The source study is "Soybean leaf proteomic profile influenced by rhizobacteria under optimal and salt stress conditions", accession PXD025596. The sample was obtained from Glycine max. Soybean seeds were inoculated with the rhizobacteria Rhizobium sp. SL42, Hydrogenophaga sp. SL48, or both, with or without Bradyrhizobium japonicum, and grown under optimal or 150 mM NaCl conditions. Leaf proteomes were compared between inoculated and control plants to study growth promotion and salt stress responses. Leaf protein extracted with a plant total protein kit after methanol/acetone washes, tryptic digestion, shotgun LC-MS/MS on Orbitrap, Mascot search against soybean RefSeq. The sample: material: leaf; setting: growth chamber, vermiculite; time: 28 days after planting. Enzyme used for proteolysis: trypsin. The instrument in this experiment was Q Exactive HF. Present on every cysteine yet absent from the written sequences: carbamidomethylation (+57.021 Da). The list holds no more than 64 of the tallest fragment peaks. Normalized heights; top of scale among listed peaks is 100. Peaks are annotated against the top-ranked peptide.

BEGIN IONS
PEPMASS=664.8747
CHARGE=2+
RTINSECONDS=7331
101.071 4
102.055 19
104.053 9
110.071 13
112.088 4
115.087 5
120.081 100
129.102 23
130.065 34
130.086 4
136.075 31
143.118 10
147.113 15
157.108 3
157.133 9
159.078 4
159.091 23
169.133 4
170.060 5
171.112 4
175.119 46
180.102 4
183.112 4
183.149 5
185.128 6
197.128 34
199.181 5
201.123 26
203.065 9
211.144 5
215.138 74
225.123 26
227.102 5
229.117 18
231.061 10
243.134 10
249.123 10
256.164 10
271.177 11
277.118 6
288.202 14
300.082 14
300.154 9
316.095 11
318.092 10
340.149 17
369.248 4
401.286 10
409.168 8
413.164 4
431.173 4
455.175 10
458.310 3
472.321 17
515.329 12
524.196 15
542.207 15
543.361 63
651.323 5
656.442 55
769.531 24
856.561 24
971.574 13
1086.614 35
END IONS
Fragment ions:
175.119: y1
288.202: y2
401.286: y3
472.321: y4
543.361: y5
656.442: y6
769.531: y7
856.561: y8
1086.614: y10
243.134: b2
157.108: y1-H2O
271.177: y2-NH3
225.123: b2-H2O
340.149: b3-H2O
455.175: b4-H2O
542.207: b5-H2O
102.055: a1
215.138: a2
157.133: internal-IA-CO
183.112: internal-SL-H2O
185.128: internal-IA
201.123: internal-SL
203.065: internal-DS
229.117: internal-LD
231.061: internal-DD
256.164: internal-IAA
300.082: internal-DDS-H2O
318.092: internal-DDS
369.248: internal-LIAA
112.088: Imm-R-NH3
Rank 1: ELDDSLIAAIIR
Confidence: confident, 99%
Modified residues: none
Molecular formula: C58H101N15O20
Calculated mass: 1327.7347 Da
Error: +0.1 ppm
Cleavages seen: 9 of 11
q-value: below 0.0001